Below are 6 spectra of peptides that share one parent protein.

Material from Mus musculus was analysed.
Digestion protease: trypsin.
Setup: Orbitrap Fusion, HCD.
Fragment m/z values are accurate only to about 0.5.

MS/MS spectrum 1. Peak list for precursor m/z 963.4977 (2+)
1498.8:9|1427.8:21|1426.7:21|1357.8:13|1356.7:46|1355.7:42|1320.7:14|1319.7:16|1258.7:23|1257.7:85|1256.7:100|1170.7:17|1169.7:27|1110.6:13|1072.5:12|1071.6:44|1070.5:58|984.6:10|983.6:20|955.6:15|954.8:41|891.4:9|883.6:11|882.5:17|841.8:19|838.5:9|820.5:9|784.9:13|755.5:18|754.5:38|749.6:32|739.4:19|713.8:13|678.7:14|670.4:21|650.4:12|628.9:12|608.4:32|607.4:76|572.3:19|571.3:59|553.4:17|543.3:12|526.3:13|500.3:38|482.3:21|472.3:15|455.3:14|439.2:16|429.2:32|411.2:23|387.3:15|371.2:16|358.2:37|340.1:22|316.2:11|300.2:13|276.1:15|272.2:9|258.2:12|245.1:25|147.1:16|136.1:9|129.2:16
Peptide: EDLAAAVSVSTKFPAYEK, near certain, 99%
Annotated peaks: y1-H2O+ = 129.2 | immonium Y = 136.1 | y1+ = 147.1 | b2+ = 245.1 | y2-H2O+ = 258.2 | y2+ = 276.1 | b3-H2O+ = 340.1 | b3+ = 358.2 | b4-H2O+ = 411.2 | b4+ = 429.2 | y3+ = 439.2 | a5+ = 472.3 | b5-H2O+ = 482.3 | b5+ = 500.3 | a6+ = 543.3 | b6-H2O+ = 553.4 | b6+ = 571.3 | b6+ isotope = 572.3 | y5+ = 607.4 | y5+ isotope = 608.4 | y11++ = 628.9 | b7+ = 670.4 | y12++ = 678.7 | b8-H2O+ = 739.4 | y14++ = 749.6 | y6+ = 754.5 | y6+ isotope = 755.5 | b9-H2O+ = 838.5 | y16++ = 841.8 | y7+ = 882.5 | y7+ isotope = 883.6 | precursor-H2O++ = 954.8 | y8+ = 983.6 | y8+ isotope = 984.6 | y9+ = 1070.5 | y9+ isotope = 1071.6 | y10+ = 1169.7 | y10+ isotope = 1170.7 | y11+ = 1256.7 | y11+ isotope = 1257.7 | b13+ = 1319.7 | b13+ isotope = 1320.7 | y12+ = 1355.7 | y13+ = 1426.7 | y13+ isotope = 1427.8

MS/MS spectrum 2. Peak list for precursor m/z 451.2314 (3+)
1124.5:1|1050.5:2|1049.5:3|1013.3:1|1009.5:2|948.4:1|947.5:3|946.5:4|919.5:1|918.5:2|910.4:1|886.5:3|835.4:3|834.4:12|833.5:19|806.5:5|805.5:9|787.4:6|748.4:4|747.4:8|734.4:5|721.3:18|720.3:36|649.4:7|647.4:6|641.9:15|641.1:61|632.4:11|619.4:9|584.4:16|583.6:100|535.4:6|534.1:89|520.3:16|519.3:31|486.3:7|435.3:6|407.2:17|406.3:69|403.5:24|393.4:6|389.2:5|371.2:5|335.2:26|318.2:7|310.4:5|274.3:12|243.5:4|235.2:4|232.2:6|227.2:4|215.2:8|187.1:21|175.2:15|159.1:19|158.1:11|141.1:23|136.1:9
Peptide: ADVYRDILACGR, near certain, 99%
Annotated peaks: immonium Y = 136.1 | y1-NH3+ = 158.1 | a2+ = 159.1 | y1+ = 175.2 | b2+ = 187.1 | y2-NH3+ = 215.2 | y2+ = 232.2 | y3-NH3+ = 318.2 | y3+ = 335.2 | y4+ = 406.3 | y4+ isotope = 407.2 | y5+ = 519.3 | y9++ = 534.1 | y10++ = 583.6 | y6+ = 632.4 | y11++ = 641.1 | b6+ = 720.3 | b6+ isotope = 721.3 | y7+ = 747.4 | y7+ isotope = 748.4 | b7+ = 833.5 | b7+ isotope = 834.4 | y8-NH3+ = 886.5 | b8+ = 946.5 | b8+ isotope = 947.5 | y9-NH3+ = 1049.5 | y9-NH3+ isotope = 1050.5

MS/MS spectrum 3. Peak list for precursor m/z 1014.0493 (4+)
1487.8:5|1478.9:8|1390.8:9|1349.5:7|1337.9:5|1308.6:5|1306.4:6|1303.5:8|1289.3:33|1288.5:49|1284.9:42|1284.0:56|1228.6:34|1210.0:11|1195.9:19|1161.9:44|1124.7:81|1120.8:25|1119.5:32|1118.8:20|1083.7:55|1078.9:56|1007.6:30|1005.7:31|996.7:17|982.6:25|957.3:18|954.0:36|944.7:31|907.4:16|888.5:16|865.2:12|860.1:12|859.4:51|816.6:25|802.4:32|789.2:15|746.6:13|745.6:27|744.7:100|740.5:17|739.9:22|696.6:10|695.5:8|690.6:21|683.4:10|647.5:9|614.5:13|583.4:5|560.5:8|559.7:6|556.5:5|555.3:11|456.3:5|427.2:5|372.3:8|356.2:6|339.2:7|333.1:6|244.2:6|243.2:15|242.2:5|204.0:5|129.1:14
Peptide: IEIAQKHPDIYAVPIKAPKPDAGLPPHMSSRPPEPQK, near certain, 99%
Annotated peaks: y1-H2O+ = 129.1 | b2+ = 243.2 | b3+ = 356.2 | y3+ = 372.3 | b4+ = 427.2 | b5+ = 555.3 | y11++ = 647.5 | b6+ = 683.4 | b12++ or y19+++ = 690.6 | y6+ = 695.5 | b13++ = 739.9 | y13++ = 744.7 | b7-H2O+ = 802.4 | y24+++ = 859.4 | y16++ = 865.2 | b25+++ = 888.5 | b17++ = 944.7 | y30+++ = 1078.9 | y20++ = 1083.7 | y21++ = 1119.5 | y31+++ = 1124.7 | y33+++ = 1210.0 | b24++ = 1284.0 | y24++ = 1288.5 | b11+ = 1308.6 | y25++ = 1337.9 | y12+ = 1390.8 | b13+ = 1478.9 | y13+ = 1487.8

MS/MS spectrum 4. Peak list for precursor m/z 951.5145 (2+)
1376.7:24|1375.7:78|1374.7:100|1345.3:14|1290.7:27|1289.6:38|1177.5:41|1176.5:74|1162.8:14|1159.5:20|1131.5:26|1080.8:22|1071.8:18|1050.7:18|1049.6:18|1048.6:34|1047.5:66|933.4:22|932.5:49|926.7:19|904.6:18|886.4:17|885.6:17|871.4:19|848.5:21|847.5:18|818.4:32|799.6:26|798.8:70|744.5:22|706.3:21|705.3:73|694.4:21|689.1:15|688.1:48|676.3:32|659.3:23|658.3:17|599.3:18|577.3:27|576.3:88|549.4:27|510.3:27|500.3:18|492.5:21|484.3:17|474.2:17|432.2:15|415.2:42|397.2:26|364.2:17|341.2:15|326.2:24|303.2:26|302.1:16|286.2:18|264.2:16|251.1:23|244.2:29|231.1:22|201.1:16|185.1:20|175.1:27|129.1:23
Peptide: LATELPDLFQTAKTEPK, near certain, 99%
Annotated peaks: y1-H2O+ = 129.1 | b2+ = 185.1 | y2+ = 244.2 | b3+ = 286.2 | b4-H2O+ = 397.2 | b4+ = 415.2 | y4+ = 474.2 | a5+ = 500.3 | b5-H2O+ = 510.3 | y12++ = 688.1 | y13++ = 744.5 | y10+ = 1162.8 | y12+ = 1374.7 | y12+ isotope = 1375.7

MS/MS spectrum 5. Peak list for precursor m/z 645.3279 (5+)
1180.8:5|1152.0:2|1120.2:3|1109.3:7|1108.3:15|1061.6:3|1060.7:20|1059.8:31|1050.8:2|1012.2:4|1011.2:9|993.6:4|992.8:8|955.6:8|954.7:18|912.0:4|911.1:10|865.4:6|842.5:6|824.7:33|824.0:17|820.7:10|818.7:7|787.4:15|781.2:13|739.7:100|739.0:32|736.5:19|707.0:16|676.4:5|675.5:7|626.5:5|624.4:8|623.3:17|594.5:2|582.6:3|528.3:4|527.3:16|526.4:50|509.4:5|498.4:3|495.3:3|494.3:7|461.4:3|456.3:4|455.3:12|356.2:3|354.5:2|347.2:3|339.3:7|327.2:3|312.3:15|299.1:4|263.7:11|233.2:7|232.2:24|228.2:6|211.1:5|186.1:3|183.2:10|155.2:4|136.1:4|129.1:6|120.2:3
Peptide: KVQVAPLQGSPPLSHDDRGFEVIEEFDGR, near certain, 99%
Annotated peaks: immonium F = 120.2 | b2-NH3+ = 211.1 | b2+ = 228.2 | y2+ = 232.2 | b5++ = 263.7 | b6++ or y5++ = 312.3 | b3-NH3+ = 339.3 | y3+ = 347.2 | b3+ = 356.2 | b4+ = 455.3 | b4+ isotope = 456.3 | b9++ = 461.4 | y4+ = 494.3 | y4+ isotope = 495.3 | b5-NH3+ = 509.4 | b5+ = 526.4 | b5+ isotope = 527.3 | y5+ = 623.3 | y5+ isotope = 624.4 | y18+++ = 707.0 | b7+ = 736.5 | y19+++ = 739.0 | y21+++ = 787.4 | b23+++ = 824.7 | y14++ = 842.5 | y7+ = 865.4 | y15++ = 911.1 | y16++ or b18-H2O++ = 954.7 | y17++ = 1011.2 | y18++ = 1059.8 | y19++ = 1108.3

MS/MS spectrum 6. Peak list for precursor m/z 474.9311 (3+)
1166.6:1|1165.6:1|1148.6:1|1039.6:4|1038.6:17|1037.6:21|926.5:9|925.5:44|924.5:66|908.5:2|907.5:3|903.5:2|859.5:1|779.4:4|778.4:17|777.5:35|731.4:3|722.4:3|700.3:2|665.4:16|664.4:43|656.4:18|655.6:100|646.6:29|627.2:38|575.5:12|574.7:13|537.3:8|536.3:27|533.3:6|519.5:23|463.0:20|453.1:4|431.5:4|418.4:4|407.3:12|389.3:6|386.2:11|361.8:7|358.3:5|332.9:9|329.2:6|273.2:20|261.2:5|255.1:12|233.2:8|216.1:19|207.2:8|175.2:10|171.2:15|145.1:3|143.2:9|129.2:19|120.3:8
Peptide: LGSQIFIKEMTR, near certain, 99%
Annotated peaks: immonium F = 120.3 | a2+ = 143.2 | b2+ = 171.2 | y1+ = 175.2 | y5++ = 332.9 | a4+ = 358.3 | b4+ = 386.2 | y3+ = 407.3 | y10+++ = 418.4 | y7++ = 463.0 | y8++ = 519.5 | y4+ = 536.3 | y4+ isotope = 537.3 | y10++ = 627.2 | y11++ = 655.6 | y5+ = 664.4 | y5+ isotope = 665.4 | y6+ = 777.5 | y6+ isotope = 778.4 | y7-NH3+ = 907.5 | y7-NH3+ isotope = 908.5 | y7+ = 924.5 | y7+ isotope = 925.5 | y8+ = 1037.6 | y8+ isotope = 1038.6 | y9+ = 1165.6 | y9+ isotope = 1166.6

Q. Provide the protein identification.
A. Tight junction protein 2 (Tjp2, Q9Z0U1).

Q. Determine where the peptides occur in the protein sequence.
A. KVQVAPLQGSPPLSHDDRGFEVIEEFDGR (98-126), LGSQIFIKEMTR (303-314), ADVYRDILACGR (572-583), EDLAAAVSVSTKFPAYEK (686-703), LATELPDLFQTAKTEPK (729-745), IEIAQKHPDIYAVPIKAPKPDAGLPPHMSSRPPEPQK (1085-1121).

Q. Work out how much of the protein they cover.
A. Of 1167 residues, they cover 125 (11%).